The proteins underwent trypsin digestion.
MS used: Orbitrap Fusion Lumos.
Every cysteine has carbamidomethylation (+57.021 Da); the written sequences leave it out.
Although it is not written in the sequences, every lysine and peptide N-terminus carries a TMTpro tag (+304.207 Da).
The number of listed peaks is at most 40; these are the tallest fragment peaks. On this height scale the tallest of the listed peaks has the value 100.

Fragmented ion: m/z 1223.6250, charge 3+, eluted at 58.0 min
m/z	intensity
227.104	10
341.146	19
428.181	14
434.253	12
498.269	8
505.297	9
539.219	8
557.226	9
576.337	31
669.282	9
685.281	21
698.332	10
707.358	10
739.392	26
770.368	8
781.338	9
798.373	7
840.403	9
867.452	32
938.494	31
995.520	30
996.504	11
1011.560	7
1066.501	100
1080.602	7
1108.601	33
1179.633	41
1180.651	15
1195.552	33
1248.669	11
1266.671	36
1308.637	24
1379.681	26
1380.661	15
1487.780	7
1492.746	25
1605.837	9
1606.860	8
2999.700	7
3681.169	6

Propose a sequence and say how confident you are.
1. EAAYQAGLASPENSEQLIIALEPEAASIYCR (high, 99%)

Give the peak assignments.
1066.50 y9; 1179.63 b9; 1266.67 b10; 1195.55 y10; 1108.60 b8; 867.45 b5; 576.34 b3; 938.49 b6; 995.52 b7; 739.39 b4; 1379.68 y12; 1492.75 b12; 1308.64 y11; 685.28 internal PENSEQ; 341.15 internal PEN; 428.18 internal SPEN; 434.25 b1; 1248.67 b10-H2O; 227.10 internal PE; 698.33 y5; 840.40 y7; 505.30 b2; 557.23 internal PENSE; 1605.84 y14; 1080.60 a8

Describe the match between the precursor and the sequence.
The computed m/z is 1223.6194; the error is therefore +4.6 ppm.

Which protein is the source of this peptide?
Heat shock 70 kDa protein 12A (Hspa12a, Q8K0U4), residues 217 to 247.

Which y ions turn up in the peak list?
y5, y7, y9, y10, y11, y12 and y14.

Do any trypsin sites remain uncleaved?
Missed cleavages: none.